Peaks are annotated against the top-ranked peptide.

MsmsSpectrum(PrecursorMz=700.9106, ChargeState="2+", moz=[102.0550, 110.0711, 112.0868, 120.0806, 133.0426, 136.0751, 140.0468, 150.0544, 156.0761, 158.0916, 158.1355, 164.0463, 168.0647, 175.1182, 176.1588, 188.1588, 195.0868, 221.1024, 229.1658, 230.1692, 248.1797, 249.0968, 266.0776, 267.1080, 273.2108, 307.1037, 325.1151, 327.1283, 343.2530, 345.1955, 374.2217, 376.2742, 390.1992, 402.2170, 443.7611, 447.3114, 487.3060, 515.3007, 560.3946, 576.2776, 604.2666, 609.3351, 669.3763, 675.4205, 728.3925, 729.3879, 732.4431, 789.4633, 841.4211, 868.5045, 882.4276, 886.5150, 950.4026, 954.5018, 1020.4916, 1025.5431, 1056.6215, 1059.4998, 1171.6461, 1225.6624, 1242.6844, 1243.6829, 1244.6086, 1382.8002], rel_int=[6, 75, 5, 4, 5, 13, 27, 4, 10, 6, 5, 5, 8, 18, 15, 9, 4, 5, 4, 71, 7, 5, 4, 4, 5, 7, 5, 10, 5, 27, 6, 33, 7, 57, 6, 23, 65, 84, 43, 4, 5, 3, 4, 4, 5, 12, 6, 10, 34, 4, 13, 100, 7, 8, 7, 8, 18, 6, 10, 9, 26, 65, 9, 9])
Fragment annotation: 376.2742 (y1); 447.3114 (y2); 560.3946 (y3); 675.4205 (y4); 732.4431 (y5); 789.4633 (y6); 886.5150 (y7); 443.7611 (y7++); 1056.6215 (y9); 345.1955 (b1); 402.2170 (b2); 515.3007 (b3); 669.3763 (b5); 841.4211 (b7); 954.5018 (b8); 1025.5431 (b9); 868.5045 (y7-H2O); 374.2217 (a2); 487.3060 (a3); 327.1283 (int. PGGD); 230.1692 (intact tag)
Plausible peptides:
  (tmt)-DGLPGGDIAK(tmt): very strong
Modified residues: a TMT 6/10/11-plex tag on the N-terminus and a TMT 6/10/11-plex tag on K10
Calculated mass: 1399.8077 Da
Explained intensity: 57%
Species: Nematostella vectensis
Residues the ladder does not order: none

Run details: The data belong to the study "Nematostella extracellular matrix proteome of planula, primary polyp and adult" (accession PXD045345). Sample source (organism): Nematostella vectensis. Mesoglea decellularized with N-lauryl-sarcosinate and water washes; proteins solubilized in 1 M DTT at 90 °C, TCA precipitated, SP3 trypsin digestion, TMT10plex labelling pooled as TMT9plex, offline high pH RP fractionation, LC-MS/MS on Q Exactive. Recorded for this sample: material: decellularized mesoglea (extracellular matrix). The protease used was trypsin. Instrument | Q Exactive.